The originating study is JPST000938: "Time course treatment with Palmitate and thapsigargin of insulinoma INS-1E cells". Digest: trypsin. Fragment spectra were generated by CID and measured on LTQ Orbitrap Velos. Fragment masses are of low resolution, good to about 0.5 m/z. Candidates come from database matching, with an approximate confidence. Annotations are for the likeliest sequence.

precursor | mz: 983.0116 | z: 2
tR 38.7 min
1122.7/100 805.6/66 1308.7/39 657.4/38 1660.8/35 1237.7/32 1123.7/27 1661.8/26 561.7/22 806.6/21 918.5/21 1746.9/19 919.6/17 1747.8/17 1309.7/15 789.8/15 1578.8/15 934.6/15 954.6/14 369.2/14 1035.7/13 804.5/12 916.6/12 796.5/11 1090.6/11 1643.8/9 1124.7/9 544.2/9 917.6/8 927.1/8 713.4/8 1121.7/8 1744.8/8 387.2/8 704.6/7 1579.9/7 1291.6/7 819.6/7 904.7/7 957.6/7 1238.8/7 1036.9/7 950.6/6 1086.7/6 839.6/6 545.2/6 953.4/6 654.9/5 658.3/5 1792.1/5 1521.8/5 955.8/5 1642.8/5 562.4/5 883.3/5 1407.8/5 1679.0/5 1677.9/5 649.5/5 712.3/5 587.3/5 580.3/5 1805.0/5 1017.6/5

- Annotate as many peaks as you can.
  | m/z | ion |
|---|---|
| 805.6 | y4 |
| 934.6 | y5 |
| 1035.7 | y6 |
| 1122.7 | y7 |
| 1237.7 | y8 |
| 1308.7 | y9 |
| 654.9 | y9++ |
| 1407.8 | y10 |
| 704.6 | y10++ |
| 1521.8 | y11 |
| 1578.8 | y12 |
| 789.8 | y12++ |
| 1677.9 | y13 |
| 839.6 | y13++ |
| 387.2 | b4 |
| 657.4 | b7 |
| 916.6 | y5-H2O |
| 1017.6 | y6-H2O |
| 369.2 | b4-H2O |
| 658.3 | b7 isotope |
| 806.6 | y4 isotope |
| 1036.9 | y6 isotope |
| 1123.7 | y7 isotope |
| 1238.8 | y8 isotope |
| 1309.7 | y9 isotope |
| 1579.9 | y12 isotope |
| 1679.0 | y13 isotope |

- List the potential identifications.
  [+42.0106]-ASSVGNVADSTEPTK[+304.2054]R (confidence 0.99)